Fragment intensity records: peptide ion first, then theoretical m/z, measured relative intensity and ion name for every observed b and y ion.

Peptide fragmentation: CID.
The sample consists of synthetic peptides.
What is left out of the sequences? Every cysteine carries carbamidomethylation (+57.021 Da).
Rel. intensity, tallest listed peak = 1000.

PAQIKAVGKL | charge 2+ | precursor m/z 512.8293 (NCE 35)
- 169.10 = 70 = b2
- 260.20 = 30 = y2
- 269.67 = 10 = b5++
- 297.16 = 180 = b3
- 317.22 = 90 = y3
- 354.72 = 50 = b7++
- 383.23 = 20 = b8++
- 410.24 = 120 = b4
- 416.29 = 40 = y4
- 428.78 = 80 = y8++
- 447.28 = 1000 = b9++
- 464.30 = 140 = y9++
- 487.32 = 110 = y5
- 538.33 = 40 = b5
- 609.37 = 40 = b6
- 615.42 = 140 = y6
- 708.44 = 180 = b7
- 728.50 = 150 = y7
- 765.46 = 80 = b8
- 856.56 = 110 = y8
- 893.56 = 20 = b9
- 927.60 = 30 = y9

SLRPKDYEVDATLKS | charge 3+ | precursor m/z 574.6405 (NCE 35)
- 201.12 = 50 = b2
- 234.14 = 70 = y2
- 291.69 = 40 = b5++
- 317.67 = 20 = y6++
- 347.23 = 40 = y3
- 349.20 = 90 = b6++
- 357.22 = 340 = b3
- 367.21 = 20 = y7++
- 430.73 = 100 = b7++
- 431.73 = 40 = y8++
- 448.28 = 70 = y4
- 454.28 = 30 = b4
- 495.26 = 220 = b8++
- 513.26 = 230 = y9++
- 519.31 = 440 = y5
- 544.79 = 400 = b9++
- 582.37 = 80 = b5
- 602.30 = 360 = b10++
- 634.34 = 340 = y6
- 637.82 = 150 = b11++
- 683.35 = 40 = y12++
- 688.35 = 360 = b12++
- 697.40 = 160 = b6
- 733.41 = 320 = y7
- 744.89 = 1000 = b13++
- 761.40 = 40 = y13++
- 808.94 = 150 = b14++
- 817.94 = 30 = y14++
- 860.46 = 50 = b7
- 862.45 = 90 = y8
- 989.51 = 80 = b8
- 1025.52 = 30 = y9
- 1088.57 = 50 = b9
- 1203.60 = 10 = b10
- 1274.64 = 10 = b11

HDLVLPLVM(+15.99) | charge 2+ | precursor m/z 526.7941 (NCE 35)
- 166.05 = 190 = y1
- 265.12 = 200 = y2
- 378.21 = 10 = y3
- 394.74 = 30 = b7++
- 444.27 = 110 = b8++
- 465.25 = 130 = b4
- 475.26 = 990 = y4
- 578.33 = 1000 = b5
- 588.34 = 120 = y5
- 675.38 = 20 = b6
- 788.47 = 290 = b7
- 887.53 = 670 = b8

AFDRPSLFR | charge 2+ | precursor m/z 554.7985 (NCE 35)
- 175.12 = 70 = y1
- 219.11 = 30 = b2
- 261.66 = 10 = y4++
- 310.18 = 20 = y5++
- 322.19 = 20 = y2
- 334.14 = 20 = b3
- 388.23 = 1000 = y6++
- 435.27 = 10 = y3
- 445.75 = 40 = y7++
- 467.74 = 10 = b8++
- 490.24 = 160 = b4
- 519.28 = 20 = y8++
- 522.30 = 50 = y4
- 619.36 = 490 = y5
- 674.33 = 20 = b6
- 787.41 = 110 = b7
- 934.48 = 280 = b8

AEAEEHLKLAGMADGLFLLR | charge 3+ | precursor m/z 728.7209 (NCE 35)
- 272.12 = 48 = b3
- 288.20 = 95 = y2
- 331.22 = 36 = y5++
- 334.14 = 36 = b6++
- 401.29 = 202 = y3
- 452.77 = 24 = y8++
- 454.73 = 12 = b8++
- 511.27 = 238 = b9++
- 518.29 = 71 = y9++
- 530.21 = 60 = b5
- 546.80 = 488 = y10++
- 548.36 = 1000 = y4
- 575.30 = 119 = b11++
- 582.32 = 119 = y11++
- 638.86 = 274 = y12++
- 640.82 = 464 = b12++
- 661.44 = 191 = y5
- 667.27 = 333 = b6
- 676.34 = 667 = b13++
- 702.91 = 345 = y13++
- 718.46 = 762 = y6
- 759.45 = 202 = y14++
- 762.36 = 191 = b15++
- 780.35 = 322 = b7
- 818.90 = 381 = b16++
- 827.98 = 417 = y15++
- 833.49 = 1000 = y7
- 892.44 = 583 = b17++
- 904.53 = 928 = y8
- 908.45 = 202 = b8
- 948.98 = 274 = b18++
- 957.02 = 119 = y17++
- 992.54 = 452 = y18++
- 1005.52 = 191 = b19++
- 1021.53 = 143 = b9
- 1035.57 = 202 = y9
- 1057.06 = 12 = y19++
- 1092.59 = 667 = y10
- 1149.59 = 48 = b11
- 1163.62 = 167 = y11
- 1276.71 = 60 = y12
- 1280.63 = 24 = b12
- 1404.80 = 12 = y13

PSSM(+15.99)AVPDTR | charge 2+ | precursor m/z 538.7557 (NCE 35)
- 175.12 = 20 = y1
- 185.09 = 30 = b2
- 272.12 = 20 = b3
- 276.17 = 1000 = y2
- 391.19 = 20 = y3
- 403.20 = 20 = y7++
- 419.16 = 60 = b4
- 446.71 = 40 = y8++
- 488.25 = 550 = y4
- 490.20 = 100 = b5
- 587.31 = 100 = y5
- 589.27 = 400 = b6
- 658.35 = 100 = y6
- 686.32 = 30 = b7
- 801.34 = 710 = b8
- 805.39 = 50 = y7
- 892.42 = 90 = y8
- 902.39 = 20 = b9
- 979.45 = 30 = y9

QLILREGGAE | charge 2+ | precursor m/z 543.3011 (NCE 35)
- 219.10 = 70 = y2
- 242.15 = 130 = b2
- 276.12 = 60 = y3
- 312.71 = 20 = b5++
- 333.14 = 80 = y4
- 355.23 = 170 = b3
- 366.19 = 20 = y7++
- 377.23 = 30 = b6++
- 405.75 = 80 = b7++
- 422.73 = 240 = y8++
- 434.26 = 140 = b8++
- 462.18 = 220 = y5
- 468.32 = 90 = b4
- 469.77 = 1000 = b9++
- 479.27 = 40 = y9++
- 618.28 = 640 = y6
- 624.42 = 50 = b5
- 731.37 = 600 = y7
- 753.46 = 40 = b6
- 810.48 = 60 = b7
- 844.45 = 420 = y8
- 867.50 = 50 = b8
- 938.54 = 40 = b9
- 957.54 = 20 = y9

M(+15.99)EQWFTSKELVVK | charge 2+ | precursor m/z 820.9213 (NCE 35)
- 246.18 = 136 = y2
- 277.09 = 91 = b2
- 345.25 = 136 = y3
- 358.24 = 91 = y6++
- 405.14 = 409 = b3
- 458.33 = 182 = y4
- 527.74 = 91 = b8++
- 587.38 = 227 = y5
- 591.22 = 273 = b4
- 592.26 = 182 = b9++
- 618.85 = 182 = y10++
- 648.80 = 182 = b10++
- 682.88 = 636 = y11++
- 698.33 = 227 = b11++
- 715.47 = 227 = y6
- 738.29 = 273 = b5
- 747.87 = 182 = b12++
- 802.50 = 1000 = y7
- 839.34 = 91 = b6
- 903.55 = 682 = y8
- 926.37 = 45 = b7
- 1050.62 = 864 = y9
- 1183.51 = 227 = b9
- 1236.70 = 591 = y10
- 1296.59 = 182 = b10
- 1364.76 = 136 = y11
- 1395.66 = 409 = b11
- 1493.80 = 45 = y12
- 1494.73 = 227 = b12

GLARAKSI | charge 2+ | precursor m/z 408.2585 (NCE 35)
- 132.10 = 50 = y1
- 171.11 = 70 = b2
- 219.13 = 340 = y2
- 235.15 = 10 = b5++
- 242.15 = 10 = b3
- 299.20 = 60 = b6++
- 323.21 = 60 = y6++
- 342.71 = 630 = b7++
- 347.23 = 30 = y3
- 379.75 = 70 = y7++
- 398.25 = 60 = b4
- 418.27 = 20 = y4
- 469.29 = 40 = b5
- 574.37 = 40 = y5
- 597.38 = 1000 = b6
- 645.40 = 220 = y6
- 684.42 = 70 = b7

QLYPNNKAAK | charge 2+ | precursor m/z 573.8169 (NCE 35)
- 218.15 = 43 = y2
- 242.15 = 228 = b2
- 289.19 = 65 = y3
- 323.19 = 22 = y6++
- 371.71 = 380 = y7++
- 405.21 = 435 = b3
- 417.28 = 22 = y4
- 429.73 = 22 = b7++
- 453.25 = 315 = y8++
- 465.25 = 54 = b8++
- 500.76 = 402 = b9++
- 502.27 = 33 = b4
- 509.79 = 217 = y9++
- 531.32 = 120 = y5
- 645.37 = 65 = y6
- 730.35 = 65 = b6
- 742.42 = 1000 = y7
- 858.45 = 22 = b7
- 905.48 = 543 = y8
- 929.48 = 22 = b8
- 1000.52 = 315 = b9
- 1018.57 = 163 = y9

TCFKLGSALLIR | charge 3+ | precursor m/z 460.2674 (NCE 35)
- 175.12 = 20 = y1
- 201.15 = 30 = y3++
- 257.69 = 40 = y4++
- 262.09 = 240 = b2
- 288.20 = 150 = y2
- 293.21 = 10 = y5++
- 336.72 = 10 = y6++
- 354.18 = 20 = b6++
- 397.70 = 10 = b7++
- 401.29 = 370 = y3
- 409.15 = 20 = b3
- 433.22 = 100 = b8++
- 485.82 = 60 = y9++
- 489.76 = 70 = b9++
- 514.37 = 210 = y4
- 537.25 = 30 = b4
- 546.30 = 40 = b10++
- 559.36 = 1000 = y10++
- 585.41 = 50 = y5
- 639.37 = 240 = y11++
- 650.33 = 20 = b5
- 672.44 = 30 = y6
- 707.35 = 20 = b6
- 729.46 = 50 = y7
- 794.39 = 20 = b7
- 842.55 = 90 = y8
- 865.42 = 70 = b8
- 978.51 = 20 = b9

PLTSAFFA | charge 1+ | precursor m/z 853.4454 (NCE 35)
- 312.19 = 110 = b3
- 384.19 = 10 = y3
- 399.22 = 40 = b4
- 470.26 = 220 = b5
- 542.26 = 30 = y5
- 617.33 = 1000 = b6
- 643.31 = 70 = y6
- 764.40 = 840 = b7

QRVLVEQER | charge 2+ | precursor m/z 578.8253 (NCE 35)
- 175.12 = 180 = y1
- 285.17 = 140 = b2
- 304.16 = 40 = y2
- 363.22 = 10 = b6++
- 384.24 = 30 = b3
- 387.21 = 20 = y6++
- 427.25 = 10 = b7++
- 432.22 = 530 = y3
- 436.75 = 10 = y7++
- 491.77 = 40 = b8++
- 497.32 = 110 = b4
- 514.80 = 80 = y8++
- 561.26 = 1000 = y4
- 596.39 = 230 = b5
- 660.33 = 250 = y5
- 725.43 = 540 = b6
- 773.42 = 330 = y6
- 853.49 = 120 = b7
- 872.48 = 620 = y7
- 982.53 = 510 = b8

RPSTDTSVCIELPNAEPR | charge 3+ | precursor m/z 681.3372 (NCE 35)
- 254.16 = 50 = b2
- 272.17 = 325 = y2
- 329.66 = 50 = b6++
- 341.19 = 25 = b3
- 342.18 = 300 = y6++
- 373.18 = 50 = b7++
- 398.72 = 225 = y7++
- 401.21 = 225 = y3
- 422.71 = 50 = b8++
- 442.24 = 75 = b4
- 463.24 = 75 = y8++
- 472.25 = 125 = y4
- 502.73 = 200 = b9++
- 519.78 = 175 = y9++
- 557.27 = 125 = b5
- 559.27 = 425 = b10++
- 586.29 = 175 = y5
- 599.80 = 300 = y10++
- 623.79 = 1000 = b11++
- 649.33 = 1000 = y11++
- 658.32 = 425 = b6
- 692.85 = 100 = y12++
- 728.86 = 200 = b13++
- 743.37 = 75 = y13++
- 745.35 = 125 = b7
- 785.88 = 125 = b14++
- 796.43 = 425 = y7
- 800.89 = 100 = y14++
- 821.40 = 500 = b15++
- 844.42 = 300 = b8
- 851.41 = 100 = y15++
- 885.92 = 525 = b16++
- 894.93 = 400 = y16++
- 925.47 = 350 = y8
- 934.45 = 200 = b17++
- 943.45 = 75 = y17++
- 1004.45 = 200 = b9
- 1038.56 = 100 = y9
- 1117.53 = 100 = b10
- 1198.59 = 75 = y10
- 1246.57 = 125 = b11
- 1359.66 = 125 = b12